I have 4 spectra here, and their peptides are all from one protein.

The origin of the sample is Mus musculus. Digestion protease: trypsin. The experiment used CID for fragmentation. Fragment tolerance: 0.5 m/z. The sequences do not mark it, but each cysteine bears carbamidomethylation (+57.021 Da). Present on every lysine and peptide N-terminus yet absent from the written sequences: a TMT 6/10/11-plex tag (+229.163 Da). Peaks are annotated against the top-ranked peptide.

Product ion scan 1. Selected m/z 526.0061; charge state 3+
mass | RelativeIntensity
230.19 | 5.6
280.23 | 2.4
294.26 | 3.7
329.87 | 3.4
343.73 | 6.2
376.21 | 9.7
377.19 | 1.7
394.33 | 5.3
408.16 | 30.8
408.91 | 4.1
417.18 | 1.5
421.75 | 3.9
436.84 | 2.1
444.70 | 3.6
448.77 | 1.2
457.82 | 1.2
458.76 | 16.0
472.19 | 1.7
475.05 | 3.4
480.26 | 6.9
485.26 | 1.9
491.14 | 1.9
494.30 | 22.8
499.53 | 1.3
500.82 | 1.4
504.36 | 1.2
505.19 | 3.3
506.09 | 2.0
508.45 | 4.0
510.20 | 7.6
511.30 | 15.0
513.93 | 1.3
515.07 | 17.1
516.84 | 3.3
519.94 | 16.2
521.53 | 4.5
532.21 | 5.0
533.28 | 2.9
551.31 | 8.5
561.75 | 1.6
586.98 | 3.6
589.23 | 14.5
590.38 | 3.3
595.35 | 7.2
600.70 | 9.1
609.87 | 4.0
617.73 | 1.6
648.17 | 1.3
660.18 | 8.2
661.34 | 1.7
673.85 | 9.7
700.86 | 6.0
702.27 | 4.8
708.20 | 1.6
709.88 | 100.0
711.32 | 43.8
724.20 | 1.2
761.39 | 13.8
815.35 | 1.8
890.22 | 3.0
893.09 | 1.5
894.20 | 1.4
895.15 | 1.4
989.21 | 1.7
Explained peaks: y1 376.21 | y2 475.05 | y3 532.21 | y4 589.23 | y5 660.18 | y6 761.39 | y7 890.22 | b1++ 294.26 | b2++ 343.73 | b3++ 408.16 | b4++ 458.76 | b5++ 494.30 | b7++ 551.31 | b8++ 600.70 | y3-NH3 515.07 | precursor-H2O+++ 519.94 | y1 iso1 377.19 | y4 iso1 590.38 | y5 iso1 661.34
Best match: KVETAGGVK [secure]

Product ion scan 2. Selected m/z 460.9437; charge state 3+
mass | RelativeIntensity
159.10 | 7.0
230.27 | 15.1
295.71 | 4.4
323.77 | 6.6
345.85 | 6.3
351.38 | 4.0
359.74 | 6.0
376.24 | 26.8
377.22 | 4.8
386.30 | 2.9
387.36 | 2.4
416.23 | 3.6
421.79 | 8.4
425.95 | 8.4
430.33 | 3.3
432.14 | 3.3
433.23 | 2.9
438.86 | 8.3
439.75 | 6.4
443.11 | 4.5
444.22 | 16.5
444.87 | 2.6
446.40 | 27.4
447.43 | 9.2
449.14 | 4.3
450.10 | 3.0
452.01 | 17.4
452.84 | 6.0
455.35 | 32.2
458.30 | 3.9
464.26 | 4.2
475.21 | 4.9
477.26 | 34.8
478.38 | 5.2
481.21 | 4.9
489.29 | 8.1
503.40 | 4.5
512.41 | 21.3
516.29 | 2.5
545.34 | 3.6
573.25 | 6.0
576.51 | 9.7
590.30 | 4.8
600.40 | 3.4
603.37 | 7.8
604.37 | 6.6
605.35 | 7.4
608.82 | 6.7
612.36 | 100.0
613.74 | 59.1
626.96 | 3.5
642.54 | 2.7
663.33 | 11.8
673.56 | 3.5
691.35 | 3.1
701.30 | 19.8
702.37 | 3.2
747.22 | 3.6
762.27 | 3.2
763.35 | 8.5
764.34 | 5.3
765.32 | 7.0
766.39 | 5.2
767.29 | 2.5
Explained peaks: y1 376.24 | y2 477.26 | y3 663.33 | b1 386.30 | b3 590.30 | y6-H2O++ 489.29 | b4-NH3 701.30 | b5-NH3++ or b5-H2O++ 444.22 | W immonium 159.10 | y1 iso1 377.22 | y2 iso1 478.38 | b4-NH3 iso1 702.37
Best match: RFGQWTK [secure]

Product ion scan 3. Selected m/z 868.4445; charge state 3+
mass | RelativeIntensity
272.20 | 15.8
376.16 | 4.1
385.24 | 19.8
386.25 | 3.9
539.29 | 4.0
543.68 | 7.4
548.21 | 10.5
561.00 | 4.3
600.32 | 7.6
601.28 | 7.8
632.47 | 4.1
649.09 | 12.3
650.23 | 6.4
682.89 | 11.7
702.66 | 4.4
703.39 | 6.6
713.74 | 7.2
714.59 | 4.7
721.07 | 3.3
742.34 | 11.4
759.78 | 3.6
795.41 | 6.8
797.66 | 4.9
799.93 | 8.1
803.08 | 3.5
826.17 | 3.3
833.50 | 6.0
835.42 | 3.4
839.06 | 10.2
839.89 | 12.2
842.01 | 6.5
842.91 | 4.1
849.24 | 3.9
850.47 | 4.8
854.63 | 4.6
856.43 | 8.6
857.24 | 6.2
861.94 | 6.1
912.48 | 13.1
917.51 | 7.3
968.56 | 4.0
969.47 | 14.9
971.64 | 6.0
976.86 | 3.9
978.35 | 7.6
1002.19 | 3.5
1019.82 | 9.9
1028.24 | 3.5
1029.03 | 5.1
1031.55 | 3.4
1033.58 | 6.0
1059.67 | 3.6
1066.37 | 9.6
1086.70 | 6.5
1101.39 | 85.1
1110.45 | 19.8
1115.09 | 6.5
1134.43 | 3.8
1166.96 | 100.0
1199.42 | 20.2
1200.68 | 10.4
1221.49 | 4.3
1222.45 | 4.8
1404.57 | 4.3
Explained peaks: y2 272.20 | y3 385.24 | y4 548.21 | y5 649.09 | y7 849.24 | y9 1066.37 | y12 1404.57 | y17++ 1002.19 | b3 601.28 | b8 1199.42 | b17++ 1110.45 | b18++ 1166.96 | b14-H2O++ 912.48 | b17-H2O++ 1101.39 | b15-H2O++ or b15-NH3++ 969.47 | b16-H2O++ or b16-NH3++ 1019.82 | y3 iso1 386.25 | y5 iso1 650.23
Best match: DQQPQMELPLQGCSITYIPR [secure]

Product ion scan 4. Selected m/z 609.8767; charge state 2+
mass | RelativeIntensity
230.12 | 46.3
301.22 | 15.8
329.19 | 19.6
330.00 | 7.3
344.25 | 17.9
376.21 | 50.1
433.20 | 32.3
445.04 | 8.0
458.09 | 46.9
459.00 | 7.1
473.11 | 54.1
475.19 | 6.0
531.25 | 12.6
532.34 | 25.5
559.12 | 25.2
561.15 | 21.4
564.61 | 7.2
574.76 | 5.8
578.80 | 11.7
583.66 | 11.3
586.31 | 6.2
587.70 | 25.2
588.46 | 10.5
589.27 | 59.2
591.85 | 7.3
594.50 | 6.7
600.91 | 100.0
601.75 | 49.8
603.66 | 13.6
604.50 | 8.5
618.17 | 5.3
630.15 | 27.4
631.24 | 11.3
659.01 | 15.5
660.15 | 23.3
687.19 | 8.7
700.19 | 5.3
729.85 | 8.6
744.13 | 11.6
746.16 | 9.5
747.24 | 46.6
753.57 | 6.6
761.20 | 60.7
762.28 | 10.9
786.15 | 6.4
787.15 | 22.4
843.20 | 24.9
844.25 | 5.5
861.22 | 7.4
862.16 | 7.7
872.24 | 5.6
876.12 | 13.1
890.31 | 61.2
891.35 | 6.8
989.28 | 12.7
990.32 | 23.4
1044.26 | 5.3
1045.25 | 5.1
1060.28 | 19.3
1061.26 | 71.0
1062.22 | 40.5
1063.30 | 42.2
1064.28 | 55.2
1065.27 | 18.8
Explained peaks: y1 376.21 | y2 475.19 | y3 532.34 | y4 589.27 | y5 660.15 | y6 761.20 | y7 890.31 | b1 329.19 | b2 458.09 | b3 559.12 | b4 630.15 | b5 687.19 | b6 744.13 | b7 843.20 | y7-H2O 872.24 | a1 301.22 | a3 531.25 | precursor-H2O++ 600.91 | b2 iso1 459.00 | b4 iso1 631.24 | y6 iso1 762.28 | b7 iso1 844.25 | y7 iso1 891.35
Best match: VETAGGVK [secure]

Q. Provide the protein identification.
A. Actin filament-associated protein 1 (Afap1, Q80YS6).

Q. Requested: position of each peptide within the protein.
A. RFGQWTK (164-170), DQQPQMELPLQGCSITYIPR (188-207), KVETAGGVK (537-545), VETAGGVK (538-545).

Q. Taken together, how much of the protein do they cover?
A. 36 of 731 residues, which is 5%.